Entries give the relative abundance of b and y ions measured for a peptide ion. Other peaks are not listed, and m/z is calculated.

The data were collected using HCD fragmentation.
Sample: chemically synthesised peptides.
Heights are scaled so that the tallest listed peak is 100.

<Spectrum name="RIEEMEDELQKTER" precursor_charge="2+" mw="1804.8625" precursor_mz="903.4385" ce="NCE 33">
<mass>175.119 270.192 304.162 399.235 405.209 528.278 533.304 661.363 751.861 774.447 788.361 816.383 825.388 1018.516 1032.430 1145.514 1147.559 1273.573 1278.599 1401.668 1407.642 1536.685 1631.758 1649.769</mass>
<ab>100 6 8 30 10 31 15 9 12 36 28 7 5 26 38 15 8 32 25 16 35 14 26 32</ab>
<label>"y1" "b2" "y2" "b3" "y3" "b4" "y4" "y5" "b12^2+" "y6" "b6" "b13^2+" "y13^2+" "y8" "b8" "b9" "y9" "b10" "y10" "b11" "y11" "y12" "b13" "y13"</label>
</Spectrum>

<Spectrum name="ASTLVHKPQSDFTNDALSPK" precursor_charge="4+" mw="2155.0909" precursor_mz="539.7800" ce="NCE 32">
<mass>147.113 159.076 166.102 222.644 244.166 258.163 260.124 331.198 372.698 373.208 388.872 444.282 471.577 472.277 481.775 515.319 525.291 547.934 582.804 609.336 630.346 638.318 656.338 706.862 737.430 744.389 763.884 774.389 821.397 845.436 856.916 962.542 1164.601</mass>
<ab>19 18 1 4 100 2 7 84 2 11 1 77 2 7 2 46 5 4 34 11 45 6 33 14 5 22 11 1 35 2 2 3 2</ab>
<label>"y1" "b2" "y3^2+" "y4^2+" "y2" "y5^2+" "b3" "y3" "y7^2+" "b4" "b11^3+" "y4" "b13^3+" "b5" "b9^2+" "y5" "b10^2+" "b15^3+" "b11^2+" "b6" "y6" "b18^3+" "b12^2+" "b13^2+" "b7" "y7" "b14^2+" "y14^2+" "b15^2+" "y8" "b16^2+" "b9" "b11"</label>
</Spectrum>

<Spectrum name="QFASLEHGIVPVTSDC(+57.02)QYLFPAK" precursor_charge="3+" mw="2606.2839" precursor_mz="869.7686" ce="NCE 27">
<mass>147.113 218.150 276.134 315.203 347.171 435.709 462.271 492.251 513.758 541.785 575.355 590.311 614.787 665.311 738.419 763.371 812.906 813.389 866.477 871.414 966.488 983.495 1026.508 1082.563 1141.535 1166.586 1228.567 1278.684 1329.614 1428.683 1525.736</mass>
<ab>13 8 12 100 5 4 39 9 2 8 11 6 2 4 13 34 4 11 7 6 25 13 12 42 10 2 19 6 24 4 20</ab>
<label>"y1" "y2" "b2" "y3" "b3" "b8^2+" "y4" "b9^2+" "y8^2+" "b10^2+" "y5" "b11^2+" "y10^2+" "y11^2+" "y6" "y13^2+" "y14^2+" "b7" "y7" "b16^2+" "y17^2+" "b9" "y8" "b10" "y9" "y21^2+" "y10" "b12" "y11" "y12" "y13"</label>
</Spectrum>